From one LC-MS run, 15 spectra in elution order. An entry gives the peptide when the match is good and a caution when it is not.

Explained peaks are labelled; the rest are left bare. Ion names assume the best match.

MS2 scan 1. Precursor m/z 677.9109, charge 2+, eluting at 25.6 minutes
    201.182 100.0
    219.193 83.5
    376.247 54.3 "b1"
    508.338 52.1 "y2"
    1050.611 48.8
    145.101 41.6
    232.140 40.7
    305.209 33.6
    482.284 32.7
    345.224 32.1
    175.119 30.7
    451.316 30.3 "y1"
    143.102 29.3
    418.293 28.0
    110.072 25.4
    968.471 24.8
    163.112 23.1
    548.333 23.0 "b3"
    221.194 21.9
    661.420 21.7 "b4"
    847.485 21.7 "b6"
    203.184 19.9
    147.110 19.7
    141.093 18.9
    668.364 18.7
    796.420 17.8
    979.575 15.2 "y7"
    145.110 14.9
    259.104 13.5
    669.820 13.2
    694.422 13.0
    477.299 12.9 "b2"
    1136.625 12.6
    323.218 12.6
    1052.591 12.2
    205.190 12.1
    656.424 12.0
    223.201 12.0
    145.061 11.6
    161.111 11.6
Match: [iTRAQ8plex]-ATALAN[Deamidated]GK[iTRAQ8plex]
P(correct): 0.99
Matched intensity: 22%

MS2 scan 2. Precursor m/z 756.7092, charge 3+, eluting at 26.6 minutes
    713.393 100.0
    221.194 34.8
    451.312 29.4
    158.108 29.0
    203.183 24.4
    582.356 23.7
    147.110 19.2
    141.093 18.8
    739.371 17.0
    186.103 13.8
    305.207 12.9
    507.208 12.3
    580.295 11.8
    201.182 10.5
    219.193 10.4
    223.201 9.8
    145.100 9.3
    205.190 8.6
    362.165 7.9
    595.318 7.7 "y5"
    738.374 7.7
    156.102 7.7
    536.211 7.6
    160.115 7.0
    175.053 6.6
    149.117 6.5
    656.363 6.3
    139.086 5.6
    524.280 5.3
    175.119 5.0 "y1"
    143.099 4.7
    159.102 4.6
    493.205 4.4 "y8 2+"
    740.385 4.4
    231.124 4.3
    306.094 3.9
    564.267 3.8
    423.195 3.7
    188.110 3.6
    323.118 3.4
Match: [iTRAQ8plex]-K[iTRAQ8plex]GLSC[Carbamidomethyl]EDC[Carbamidomethyl]DVGYTR
P(correct): 0.60

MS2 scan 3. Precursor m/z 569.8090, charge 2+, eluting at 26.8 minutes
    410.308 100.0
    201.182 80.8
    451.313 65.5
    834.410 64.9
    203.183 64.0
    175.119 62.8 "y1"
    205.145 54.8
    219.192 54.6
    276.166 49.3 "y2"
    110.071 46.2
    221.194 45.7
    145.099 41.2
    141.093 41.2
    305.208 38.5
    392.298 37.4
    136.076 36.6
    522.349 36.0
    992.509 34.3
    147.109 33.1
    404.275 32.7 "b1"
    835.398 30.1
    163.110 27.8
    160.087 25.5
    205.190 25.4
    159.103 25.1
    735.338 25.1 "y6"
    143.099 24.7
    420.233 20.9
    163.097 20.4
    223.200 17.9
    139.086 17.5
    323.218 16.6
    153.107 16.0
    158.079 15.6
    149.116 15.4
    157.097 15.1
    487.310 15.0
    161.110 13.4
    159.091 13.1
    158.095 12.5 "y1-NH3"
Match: [iTRAQ8plex]-VC[Carbamidomethyl]GLETR
P(correct): 0.50

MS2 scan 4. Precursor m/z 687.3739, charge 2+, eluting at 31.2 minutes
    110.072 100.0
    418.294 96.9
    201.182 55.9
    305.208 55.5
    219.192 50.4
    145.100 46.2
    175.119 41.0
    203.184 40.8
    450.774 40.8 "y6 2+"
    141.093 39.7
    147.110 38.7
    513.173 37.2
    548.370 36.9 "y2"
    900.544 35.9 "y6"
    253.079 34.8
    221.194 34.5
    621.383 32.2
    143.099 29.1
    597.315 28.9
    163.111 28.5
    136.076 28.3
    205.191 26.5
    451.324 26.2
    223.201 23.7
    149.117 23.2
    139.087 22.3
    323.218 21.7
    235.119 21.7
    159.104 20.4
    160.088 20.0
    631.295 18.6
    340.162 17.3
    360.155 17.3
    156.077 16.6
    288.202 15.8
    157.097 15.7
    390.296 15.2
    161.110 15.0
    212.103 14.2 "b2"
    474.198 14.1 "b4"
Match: NPFDPPSAPK[iTRAQ8plex]
P(correct): 0.70

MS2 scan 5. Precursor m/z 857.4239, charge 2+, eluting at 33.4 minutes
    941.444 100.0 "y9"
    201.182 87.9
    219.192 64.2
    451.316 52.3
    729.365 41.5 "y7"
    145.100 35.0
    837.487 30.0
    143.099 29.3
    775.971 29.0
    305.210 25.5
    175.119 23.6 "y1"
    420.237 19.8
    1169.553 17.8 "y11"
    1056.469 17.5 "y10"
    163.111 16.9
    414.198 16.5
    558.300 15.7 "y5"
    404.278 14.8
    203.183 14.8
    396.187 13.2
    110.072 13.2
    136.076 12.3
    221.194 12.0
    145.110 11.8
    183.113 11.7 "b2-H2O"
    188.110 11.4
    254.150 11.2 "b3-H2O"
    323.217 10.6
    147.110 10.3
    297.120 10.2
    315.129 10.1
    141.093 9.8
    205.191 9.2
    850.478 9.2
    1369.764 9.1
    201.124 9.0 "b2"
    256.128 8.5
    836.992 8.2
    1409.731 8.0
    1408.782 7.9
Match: ISASSVLDPDGNPQSAR
P(correct): 0.90
Matched intensity: 29%

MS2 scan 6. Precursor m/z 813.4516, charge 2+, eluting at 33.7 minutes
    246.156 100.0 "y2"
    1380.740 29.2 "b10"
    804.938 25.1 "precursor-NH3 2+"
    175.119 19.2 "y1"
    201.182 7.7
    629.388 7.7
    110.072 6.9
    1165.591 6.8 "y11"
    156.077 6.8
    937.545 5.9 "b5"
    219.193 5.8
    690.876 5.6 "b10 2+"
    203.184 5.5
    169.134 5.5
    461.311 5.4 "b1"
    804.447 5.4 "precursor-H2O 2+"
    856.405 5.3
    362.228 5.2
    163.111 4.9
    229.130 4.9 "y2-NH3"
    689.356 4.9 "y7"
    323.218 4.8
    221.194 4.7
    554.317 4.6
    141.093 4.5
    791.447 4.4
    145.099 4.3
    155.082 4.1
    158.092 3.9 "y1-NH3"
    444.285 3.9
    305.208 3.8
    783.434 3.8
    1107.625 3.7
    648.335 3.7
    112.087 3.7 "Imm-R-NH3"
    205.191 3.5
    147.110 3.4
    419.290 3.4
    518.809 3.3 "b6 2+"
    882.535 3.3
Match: [iTRAQ8plex]-RYLAEVATGDAR
P(correct): 0.99
Matched intensity: 64%
Termini: one end was not made by the enzyme

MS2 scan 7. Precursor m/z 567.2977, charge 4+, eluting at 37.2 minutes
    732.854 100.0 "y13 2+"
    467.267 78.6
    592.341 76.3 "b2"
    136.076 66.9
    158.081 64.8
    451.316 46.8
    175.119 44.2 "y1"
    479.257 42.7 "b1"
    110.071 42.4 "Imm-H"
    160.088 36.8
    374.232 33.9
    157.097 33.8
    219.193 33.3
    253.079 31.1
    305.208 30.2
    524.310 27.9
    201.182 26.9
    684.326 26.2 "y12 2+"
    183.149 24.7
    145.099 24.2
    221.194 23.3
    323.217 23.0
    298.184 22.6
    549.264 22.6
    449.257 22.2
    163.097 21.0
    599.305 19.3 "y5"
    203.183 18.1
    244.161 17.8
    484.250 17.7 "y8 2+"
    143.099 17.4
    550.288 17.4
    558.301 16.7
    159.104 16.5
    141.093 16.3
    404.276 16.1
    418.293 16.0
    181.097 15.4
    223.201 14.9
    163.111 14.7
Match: [iTRAQ8plex]-C[Propionamide]LPLPGVEDRPDMVHGR
P(correct): 0.40

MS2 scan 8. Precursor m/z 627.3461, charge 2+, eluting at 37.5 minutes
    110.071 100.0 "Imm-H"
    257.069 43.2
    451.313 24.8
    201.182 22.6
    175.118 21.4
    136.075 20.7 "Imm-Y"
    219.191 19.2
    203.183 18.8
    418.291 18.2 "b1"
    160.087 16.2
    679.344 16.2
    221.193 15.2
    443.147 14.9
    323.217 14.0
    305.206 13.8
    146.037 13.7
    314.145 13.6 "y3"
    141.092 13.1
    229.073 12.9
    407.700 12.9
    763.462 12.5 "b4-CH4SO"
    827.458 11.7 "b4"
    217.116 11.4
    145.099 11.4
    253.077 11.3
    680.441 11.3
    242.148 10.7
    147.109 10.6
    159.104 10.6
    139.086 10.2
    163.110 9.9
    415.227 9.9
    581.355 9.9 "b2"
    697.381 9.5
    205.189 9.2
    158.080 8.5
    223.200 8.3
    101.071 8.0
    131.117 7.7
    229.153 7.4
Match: [iTRAQ8plex]-LYVM[Oxidation]IHGT
P(correct): 0.65

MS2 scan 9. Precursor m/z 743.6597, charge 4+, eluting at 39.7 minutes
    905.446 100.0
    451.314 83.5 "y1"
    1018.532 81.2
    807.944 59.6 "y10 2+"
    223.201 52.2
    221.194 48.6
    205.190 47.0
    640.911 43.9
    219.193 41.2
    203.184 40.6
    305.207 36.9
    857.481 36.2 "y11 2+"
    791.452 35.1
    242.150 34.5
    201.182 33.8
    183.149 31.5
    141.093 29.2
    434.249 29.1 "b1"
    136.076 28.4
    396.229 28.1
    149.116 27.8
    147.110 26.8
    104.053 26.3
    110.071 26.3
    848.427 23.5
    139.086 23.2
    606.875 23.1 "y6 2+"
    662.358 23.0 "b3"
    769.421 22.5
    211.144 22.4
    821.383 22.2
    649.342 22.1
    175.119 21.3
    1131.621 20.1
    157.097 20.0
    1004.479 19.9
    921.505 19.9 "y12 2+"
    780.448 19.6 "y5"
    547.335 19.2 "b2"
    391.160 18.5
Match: [iTRAQ8plex]-EIDANGILQVSAEDK[iTRAQ8plex]GTGNK[iTRAQ8plex]
P(correct): 0.90
Matched intensity: 23%
Termini: one end was not made by the enzyme

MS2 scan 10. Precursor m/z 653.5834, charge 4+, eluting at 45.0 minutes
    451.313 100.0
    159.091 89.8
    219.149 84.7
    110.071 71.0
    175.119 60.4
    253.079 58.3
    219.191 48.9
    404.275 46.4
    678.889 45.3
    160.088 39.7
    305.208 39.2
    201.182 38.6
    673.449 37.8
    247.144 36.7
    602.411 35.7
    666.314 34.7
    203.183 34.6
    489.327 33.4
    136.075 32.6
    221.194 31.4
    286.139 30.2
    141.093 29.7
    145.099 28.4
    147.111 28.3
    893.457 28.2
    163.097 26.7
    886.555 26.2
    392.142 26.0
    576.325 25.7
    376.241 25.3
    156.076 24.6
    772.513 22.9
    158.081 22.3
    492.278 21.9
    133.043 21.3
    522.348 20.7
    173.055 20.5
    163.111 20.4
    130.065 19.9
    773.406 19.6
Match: unknown

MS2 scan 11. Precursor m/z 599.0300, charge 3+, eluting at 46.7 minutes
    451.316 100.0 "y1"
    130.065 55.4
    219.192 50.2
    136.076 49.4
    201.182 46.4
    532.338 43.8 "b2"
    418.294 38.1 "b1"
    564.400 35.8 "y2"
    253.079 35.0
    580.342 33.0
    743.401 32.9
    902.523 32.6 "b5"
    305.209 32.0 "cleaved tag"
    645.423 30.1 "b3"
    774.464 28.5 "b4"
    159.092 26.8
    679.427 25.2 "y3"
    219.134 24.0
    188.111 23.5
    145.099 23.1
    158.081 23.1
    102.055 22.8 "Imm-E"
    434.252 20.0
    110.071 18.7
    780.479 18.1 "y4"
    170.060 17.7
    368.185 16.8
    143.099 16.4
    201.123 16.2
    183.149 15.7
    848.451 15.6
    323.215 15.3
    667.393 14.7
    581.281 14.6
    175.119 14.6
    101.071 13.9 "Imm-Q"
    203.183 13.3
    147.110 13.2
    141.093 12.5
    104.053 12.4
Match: [iTRAQ8plex]-LNLEQLTN[Deamidated]LK[iTRAQ8plex]
P(correct): 0.99
Matched intensity: 39%

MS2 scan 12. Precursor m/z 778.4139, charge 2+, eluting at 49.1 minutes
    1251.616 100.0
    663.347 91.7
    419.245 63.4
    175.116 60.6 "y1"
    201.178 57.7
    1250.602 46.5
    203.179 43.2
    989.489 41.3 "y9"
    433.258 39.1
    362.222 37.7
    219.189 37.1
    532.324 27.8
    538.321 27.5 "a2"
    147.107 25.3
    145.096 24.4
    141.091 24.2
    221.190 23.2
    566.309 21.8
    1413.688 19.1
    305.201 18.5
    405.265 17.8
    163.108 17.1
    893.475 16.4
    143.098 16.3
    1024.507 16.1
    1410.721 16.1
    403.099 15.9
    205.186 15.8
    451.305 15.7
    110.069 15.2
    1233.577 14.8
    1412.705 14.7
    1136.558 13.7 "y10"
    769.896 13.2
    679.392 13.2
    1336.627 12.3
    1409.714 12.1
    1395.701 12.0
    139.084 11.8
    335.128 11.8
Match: [iTRAQ8plex]-NFPDMILSASR as its M+1 isotope
P(correct): 0.40

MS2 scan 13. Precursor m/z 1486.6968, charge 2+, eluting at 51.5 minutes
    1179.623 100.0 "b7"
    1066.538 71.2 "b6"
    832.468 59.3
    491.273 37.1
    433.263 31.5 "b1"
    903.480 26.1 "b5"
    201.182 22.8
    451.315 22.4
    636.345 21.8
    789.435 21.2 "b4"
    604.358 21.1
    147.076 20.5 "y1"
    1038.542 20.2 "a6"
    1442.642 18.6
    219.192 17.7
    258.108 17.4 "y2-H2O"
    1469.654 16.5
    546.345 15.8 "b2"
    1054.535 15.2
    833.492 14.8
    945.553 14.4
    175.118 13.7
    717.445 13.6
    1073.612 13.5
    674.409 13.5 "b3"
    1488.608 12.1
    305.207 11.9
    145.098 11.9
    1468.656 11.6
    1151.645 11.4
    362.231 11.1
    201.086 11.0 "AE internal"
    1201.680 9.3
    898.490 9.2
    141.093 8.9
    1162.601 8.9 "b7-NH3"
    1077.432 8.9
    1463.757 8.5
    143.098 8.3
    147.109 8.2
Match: [iTRAQ8plex]-QLQDNYIPSVSFAEDEDAAEVAEQ
P(correct): 0.90
Matched intensity: 44%
Termini: one end was not made by the enzyme

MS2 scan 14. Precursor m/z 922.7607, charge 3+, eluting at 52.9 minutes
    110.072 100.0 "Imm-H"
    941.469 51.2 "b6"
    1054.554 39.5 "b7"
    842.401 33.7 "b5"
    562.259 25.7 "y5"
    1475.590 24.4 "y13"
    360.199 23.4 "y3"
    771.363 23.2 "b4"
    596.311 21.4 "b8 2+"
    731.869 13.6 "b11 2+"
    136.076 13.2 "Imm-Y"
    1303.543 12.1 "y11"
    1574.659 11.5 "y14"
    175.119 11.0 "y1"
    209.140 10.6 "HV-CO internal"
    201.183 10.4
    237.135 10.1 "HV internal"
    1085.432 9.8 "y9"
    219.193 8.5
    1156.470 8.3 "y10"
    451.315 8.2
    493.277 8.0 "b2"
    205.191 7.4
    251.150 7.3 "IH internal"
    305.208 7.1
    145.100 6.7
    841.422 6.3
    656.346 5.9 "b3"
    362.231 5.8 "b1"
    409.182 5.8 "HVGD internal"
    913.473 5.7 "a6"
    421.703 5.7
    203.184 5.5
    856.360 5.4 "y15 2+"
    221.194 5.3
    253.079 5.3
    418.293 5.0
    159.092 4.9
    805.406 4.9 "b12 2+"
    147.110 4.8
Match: [iTRAQ8plex]-GMYDAVIHVGDFAYNMDSDNAR as its M+1 isotope
P(correct): 0.99
Matched intensity: 84%

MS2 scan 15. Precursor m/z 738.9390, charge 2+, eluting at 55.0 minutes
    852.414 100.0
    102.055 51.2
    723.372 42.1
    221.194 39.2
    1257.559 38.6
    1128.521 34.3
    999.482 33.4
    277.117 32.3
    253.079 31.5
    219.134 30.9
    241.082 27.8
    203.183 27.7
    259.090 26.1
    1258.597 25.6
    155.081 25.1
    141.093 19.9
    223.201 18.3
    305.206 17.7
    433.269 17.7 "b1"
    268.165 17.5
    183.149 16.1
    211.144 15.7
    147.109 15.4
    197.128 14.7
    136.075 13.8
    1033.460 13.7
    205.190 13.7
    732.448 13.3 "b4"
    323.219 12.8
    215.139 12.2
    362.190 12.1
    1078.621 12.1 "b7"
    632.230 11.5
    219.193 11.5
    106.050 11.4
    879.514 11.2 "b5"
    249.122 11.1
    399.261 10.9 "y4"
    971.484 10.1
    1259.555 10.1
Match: [iTRAQ8plex]-QVSIFAQPGIL
P(correct): 0.50

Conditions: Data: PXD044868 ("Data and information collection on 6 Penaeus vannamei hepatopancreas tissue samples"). The sample was sourced from Penaeus vannamei. The sample: material: hepatopancreas; treatment: white spot syndrome virus infection; time: 12 h post infection. Protease for the digest: trypsin. Run on Q Exactive HF.